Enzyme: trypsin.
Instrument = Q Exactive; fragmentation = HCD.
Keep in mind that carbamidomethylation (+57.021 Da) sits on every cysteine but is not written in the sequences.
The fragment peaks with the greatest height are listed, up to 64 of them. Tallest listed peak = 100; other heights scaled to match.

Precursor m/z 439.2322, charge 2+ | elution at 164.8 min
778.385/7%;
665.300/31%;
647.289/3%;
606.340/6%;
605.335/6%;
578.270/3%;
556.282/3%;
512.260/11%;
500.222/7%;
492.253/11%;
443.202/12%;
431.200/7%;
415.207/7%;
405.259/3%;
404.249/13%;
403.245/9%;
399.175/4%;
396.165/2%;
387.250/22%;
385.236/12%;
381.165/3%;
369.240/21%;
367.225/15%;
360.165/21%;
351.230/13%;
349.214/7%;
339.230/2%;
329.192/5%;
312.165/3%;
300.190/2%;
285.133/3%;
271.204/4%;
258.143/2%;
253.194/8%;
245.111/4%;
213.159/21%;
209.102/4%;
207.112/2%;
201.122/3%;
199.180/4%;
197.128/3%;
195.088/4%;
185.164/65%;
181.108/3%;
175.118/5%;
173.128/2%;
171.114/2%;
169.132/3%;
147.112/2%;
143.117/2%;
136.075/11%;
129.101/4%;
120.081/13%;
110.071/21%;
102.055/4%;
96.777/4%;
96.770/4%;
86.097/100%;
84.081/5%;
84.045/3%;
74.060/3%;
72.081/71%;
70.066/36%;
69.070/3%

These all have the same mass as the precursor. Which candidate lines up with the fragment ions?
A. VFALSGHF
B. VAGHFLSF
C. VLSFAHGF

C, that is, VLSFAHGF. b and y ions that find a matching peak: 2 for A, 3 for B and 7 for C.

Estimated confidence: 98%
Annotation:
72.081  imm V
86.097  imm L/I
110.071  imm H
120.081  imm F
173.128  LS-CO internal
181.108  AH-CO internal
185.164  a2
195.088  HG internal
201.122  LS internal
209.102  AH internal
213.159  b2
300.190  b3
360.165  y3
431.200  y4
443.202  SFAH internal
578.270  y5
647.289  y6-H2O
665.300  y6
778.385  y7